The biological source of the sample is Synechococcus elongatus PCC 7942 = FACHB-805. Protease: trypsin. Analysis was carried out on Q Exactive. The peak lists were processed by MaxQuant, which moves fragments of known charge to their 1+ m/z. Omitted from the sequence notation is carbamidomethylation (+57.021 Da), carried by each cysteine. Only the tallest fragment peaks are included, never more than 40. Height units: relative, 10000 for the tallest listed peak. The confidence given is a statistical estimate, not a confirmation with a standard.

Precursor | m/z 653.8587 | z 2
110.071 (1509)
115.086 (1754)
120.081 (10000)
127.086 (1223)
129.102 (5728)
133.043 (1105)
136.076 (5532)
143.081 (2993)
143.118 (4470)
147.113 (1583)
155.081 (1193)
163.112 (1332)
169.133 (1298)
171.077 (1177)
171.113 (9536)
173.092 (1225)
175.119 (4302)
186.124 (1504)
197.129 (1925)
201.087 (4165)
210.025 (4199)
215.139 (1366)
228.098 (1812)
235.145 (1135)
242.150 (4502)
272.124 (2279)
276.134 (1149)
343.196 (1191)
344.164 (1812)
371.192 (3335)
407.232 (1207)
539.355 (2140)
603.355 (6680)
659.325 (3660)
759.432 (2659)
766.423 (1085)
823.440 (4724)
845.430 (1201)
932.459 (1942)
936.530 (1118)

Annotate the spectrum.
  147.113 y(1) +K
  407.232 y(3) +M[Oxidation]I
  603.355 y(5) +PV
  766.423 y(6) +Y
  823.440 y(7) +G
  936.530 y(8) +I
  171.113 b(2) +VA
  242.150 b(3) +A
  371.192 b(4) +E
  129.102 y(1)-H2O
  539.355 y(5)-CH4SO
  143.118 a(2)
  343.196 a(4)
  272.124 AAE internal
  344.164 PVM[Oxidation] internal
  136.076 immonium Y

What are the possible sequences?
VAAEIGYPVM[Oxidation]IK
Match probability: 0.99

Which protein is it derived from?
Biotin carboxylase (accC, Q54755), residues 148 to 159.